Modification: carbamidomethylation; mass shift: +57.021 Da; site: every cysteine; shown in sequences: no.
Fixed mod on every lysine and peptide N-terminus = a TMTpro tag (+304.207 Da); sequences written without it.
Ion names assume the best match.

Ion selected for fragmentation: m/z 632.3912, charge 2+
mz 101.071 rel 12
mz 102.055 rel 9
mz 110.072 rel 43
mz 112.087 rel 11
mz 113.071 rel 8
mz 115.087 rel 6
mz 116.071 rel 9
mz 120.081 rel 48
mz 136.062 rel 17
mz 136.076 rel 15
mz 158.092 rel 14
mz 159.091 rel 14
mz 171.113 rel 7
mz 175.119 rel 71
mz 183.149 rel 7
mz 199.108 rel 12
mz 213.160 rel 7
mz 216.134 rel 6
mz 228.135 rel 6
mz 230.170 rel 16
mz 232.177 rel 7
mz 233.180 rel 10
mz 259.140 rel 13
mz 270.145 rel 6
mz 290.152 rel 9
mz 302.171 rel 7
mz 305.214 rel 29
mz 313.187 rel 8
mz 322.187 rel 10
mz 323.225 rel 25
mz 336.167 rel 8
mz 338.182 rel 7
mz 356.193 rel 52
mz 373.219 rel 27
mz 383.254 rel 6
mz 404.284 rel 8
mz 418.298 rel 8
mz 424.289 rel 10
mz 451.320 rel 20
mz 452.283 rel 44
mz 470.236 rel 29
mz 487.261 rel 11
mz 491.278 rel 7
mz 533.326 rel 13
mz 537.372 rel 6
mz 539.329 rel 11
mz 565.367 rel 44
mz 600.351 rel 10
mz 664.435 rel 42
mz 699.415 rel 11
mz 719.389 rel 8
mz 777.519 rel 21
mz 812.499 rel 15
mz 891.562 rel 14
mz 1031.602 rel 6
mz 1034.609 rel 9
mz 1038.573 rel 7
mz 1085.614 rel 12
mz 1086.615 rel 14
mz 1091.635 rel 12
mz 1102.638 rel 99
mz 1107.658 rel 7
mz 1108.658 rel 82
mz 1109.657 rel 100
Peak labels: 175.119: y1; 373.219: y3; 487.261: y4; 600.351: y5; 699.415: y6; 812.499: y7; 452.283: b1; 565.367: b2; 664.435: b3; 777.519: b4; 891.562: b5; 158.092: y1-NH3; 259.140: y2-NH3; 356.193: y3-NH3; 470.236: y4-NH3; 424.289: a1; 537.372: a2; 112.087: imm R-NH3; 120.081: imm F; 305.214: whole tag
Candidate sequences: {"FIVLNPTR": "99%"}
Error: +0.6 ppm | Protein's organism: Homo sapiens | Order taken from the database: P6-T7

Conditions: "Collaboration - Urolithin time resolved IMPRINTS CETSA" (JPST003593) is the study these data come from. Organism(s): Homo sapiens. Time-resolved IMPRINTS-CETSA was used to profile changes in protein thermal stability and abundance in HEK293 cells treated with urolithin. Cells from three biological replicates treated with DMSO or urolithin for 30 min, 2 h, 6 h and 12 h were heated and multiplexed with TMT16 labels, and each multiplex was fractionated before LC-MS. Recorded for this sample: strain: HEK293; material: cells; fraction: 2. Enzymatic digestion was performed using trypsin. The fragmentation method was HCD, and the measurements were made on Q Exactive.